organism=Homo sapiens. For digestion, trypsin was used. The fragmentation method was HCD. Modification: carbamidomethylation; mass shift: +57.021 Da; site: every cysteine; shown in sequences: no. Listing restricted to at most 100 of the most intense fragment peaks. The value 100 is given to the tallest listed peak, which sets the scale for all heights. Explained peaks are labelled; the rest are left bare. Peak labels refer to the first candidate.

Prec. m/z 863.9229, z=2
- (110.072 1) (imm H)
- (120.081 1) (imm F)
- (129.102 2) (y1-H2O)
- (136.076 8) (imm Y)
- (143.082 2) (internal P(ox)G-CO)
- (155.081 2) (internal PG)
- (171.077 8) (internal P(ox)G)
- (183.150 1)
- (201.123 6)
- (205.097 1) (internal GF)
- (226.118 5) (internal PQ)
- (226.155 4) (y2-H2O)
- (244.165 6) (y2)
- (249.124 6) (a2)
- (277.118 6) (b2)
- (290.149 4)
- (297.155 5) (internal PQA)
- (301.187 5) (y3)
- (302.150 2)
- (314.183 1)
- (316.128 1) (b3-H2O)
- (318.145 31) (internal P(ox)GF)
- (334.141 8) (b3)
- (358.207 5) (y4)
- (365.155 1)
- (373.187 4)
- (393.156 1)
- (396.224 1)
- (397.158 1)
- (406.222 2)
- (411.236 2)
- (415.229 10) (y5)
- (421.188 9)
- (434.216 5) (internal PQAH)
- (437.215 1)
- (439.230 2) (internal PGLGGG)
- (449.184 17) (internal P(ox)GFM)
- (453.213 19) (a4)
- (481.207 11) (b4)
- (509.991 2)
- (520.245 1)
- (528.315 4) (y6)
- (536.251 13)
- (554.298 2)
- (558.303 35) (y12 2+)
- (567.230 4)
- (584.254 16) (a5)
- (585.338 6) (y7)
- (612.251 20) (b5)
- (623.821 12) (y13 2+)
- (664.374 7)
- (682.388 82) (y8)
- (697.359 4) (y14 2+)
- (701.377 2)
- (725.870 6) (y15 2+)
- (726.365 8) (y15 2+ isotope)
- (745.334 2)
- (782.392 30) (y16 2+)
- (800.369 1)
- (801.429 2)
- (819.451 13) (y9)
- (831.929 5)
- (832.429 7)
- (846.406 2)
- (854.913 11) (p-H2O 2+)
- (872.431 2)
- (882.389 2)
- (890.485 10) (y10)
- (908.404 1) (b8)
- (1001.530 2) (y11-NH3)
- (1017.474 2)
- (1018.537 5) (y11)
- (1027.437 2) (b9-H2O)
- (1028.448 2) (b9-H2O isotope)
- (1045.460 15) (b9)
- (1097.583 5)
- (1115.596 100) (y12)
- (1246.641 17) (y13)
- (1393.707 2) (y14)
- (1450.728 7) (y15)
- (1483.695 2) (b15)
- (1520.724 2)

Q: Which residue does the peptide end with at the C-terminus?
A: It is lysine (K).

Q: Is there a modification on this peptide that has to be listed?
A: Yes. On the peptide: oxidation on P2.

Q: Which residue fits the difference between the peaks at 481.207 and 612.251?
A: The difference is 131.044, which corresponds to methionine (M), residue mass 131.040.

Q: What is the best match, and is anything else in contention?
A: YP(ox)GFMPQAHPGLGGGPK
Confidence: very strong, 99%